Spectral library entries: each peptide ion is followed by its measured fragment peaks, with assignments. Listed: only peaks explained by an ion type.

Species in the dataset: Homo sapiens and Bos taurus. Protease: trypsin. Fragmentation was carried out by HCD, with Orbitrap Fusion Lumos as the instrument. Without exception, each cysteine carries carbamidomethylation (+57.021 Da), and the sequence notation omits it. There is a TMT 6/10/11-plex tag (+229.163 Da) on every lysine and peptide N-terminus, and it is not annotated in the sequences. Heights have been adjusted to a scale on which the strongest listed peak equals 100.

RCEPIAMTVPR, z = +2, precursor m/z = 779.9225
158.092 | 9 [y1-NH3];
175.118 | 22 [y1];
230.170 | 27 [cleaved tag];
255.145 | 50 [y2-NH3];
272.171 | 38 [y2];
282.180 | 7 [int PIA];
371.239 | 6 [y3];
386.271 | 16 [b1];
443.244 | 20 [b5^2+];
472.287 | 6 [y4];
478.762 | 28 [b6^2+];
529.275 | 7 [b2-NH3];
544.282 | 21 [b7^2+];
585.801 | 26 [b8-H2O^2+];
594.807 | 19 [b8^2+];
635.335 | 7 [b9-H2O^2+];
644.340 | 4 [b9^2+];
644.841 | 7 [b9^2+ isotope];
647.349 | 19 [a3];
658.317 | 23 [b3-NH3];
674.364 | 5 [y6];
675.343 | 16 [b3];
755.370 | 7 [b4-NH3];
771.410 | 80 [prec-NH3^2+];
771.911 | 100 [prec-NH3^2+ isotope];
868.454 | 17 [b5-NH3];
884.501 | 69 [y8];
928.521 | 10 [a6];
939.491 | 21 [b6-NH3];
956.518 | 16 [b6];
995.534 | 6 [y9-H2O];
1013.545 | 9 [y9];
1059.564 | 9 [a7];
1070.531 | 12 [b7-NH3];
1087.556 | 7 [b7];
1160.610 | 21 [a8];
1170.593 | 12 [b8-H2O];
1173.574 | 32 [y10];
1188.606 | 16 [b8];
1189.607 | 16 [b8 isotope];
1259.679 | 39 [a9];
1270.653 | 5 [b9-NH3];
1287.675 | 7 [b9]
Match confidence: 99%

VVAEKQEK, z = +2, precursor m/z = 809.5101
230.170 | 100 [cleaved tag];
301.243 | 15 [a1];
329.238 | 26 [b1];
358.264 | 6 [y1-H2O];
376.275 | 21 [y1];
428.307 | 12 [b2];
487.307 | 4 [y2-H2O];
499.344 | 8 [b3];
505.318 | 7 [y2];
628.386 | 11 [b4];
633.376 | 11 [y3];
985.640 | 3 [b5];
990.634 | 8 [y4];
991.636 | 9 [y4 isotope];
1113.702 | 7 [b6];
1190.709 | 4 [y6];
1289.778 | 8 [y7]
Match confidence: 99%

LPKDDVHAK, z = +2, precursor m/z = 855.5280
230.170 | 100 [cleaved tag];
315.259 | 18 [a1];
343.253 | 30 [b1];
376.275 | 24 [y1];
447.312 | 52 [y2];
514.313 | 10 [b5^2+];
570.343 | 9 [int PKD];
584.371 | 16 [y3];
683.438 | 17 [y4];
684.405 | 28 [y8^2+];
685.370 | 22 [int PKDD];
798.465 | 10 [y5];
912.590 | 11 [b4];
913.493 | 5 [y6];
921.497 | 11 [int PKDDVH];
1027.616 | 27 [b5];
1126.687 | 6 [b6];
1235.751 | 5 [a7];
1263.744 | 9 [b7];
1367.800 | 27 [y8]
Match confidence: 99%

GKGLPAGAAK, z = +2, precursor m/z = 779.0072
230.170 | 100 [cleaved tag];
297.155 | 2 [int PAGA];
368.193 | 2 [int PAGAA];
376.275 | 25 [y1];
429.302 | 8 [y2-H2O];
447.312 | 17 [y2];
518.349 | 7 [y3];
555.855 | 3 [b8^2+];
575.371 | 18 [y4];
646.408 | 7 [y5];
743.461 | 82 [y6];
786.559 | 36 [a4];
814.554 | 54 [b4];
911.606 | 3 [b5];
954.649 | 9 [a6];
982.644 | 10 [b6];
1039.665 | 10 [b7];
1082.707 | 10 [a8];
1110.702 | 12 [b8];
1153.745 | 4 [a9];
1181.739 | 7 [b9]
Match confidence: 99%

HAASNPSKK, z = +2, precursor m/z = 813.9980
230.170 | 100 [cleaved tag];
339.234 | 17 [a1];
367.229 | 24 [b1];
376.275 | 11 [y1];
438.266 | 17 [b2];
481.307 | 8 [a3];
509.301 | 13 [b3];
710.378 | 18 [b5];
917.617 | 44 [y4];
1031.662 | 12 [y5];
1118.690 | 9 [y6];
1119.691 | 10 [y6 isotope];
1189.727 | 12 [y7]
Match confidence: 99%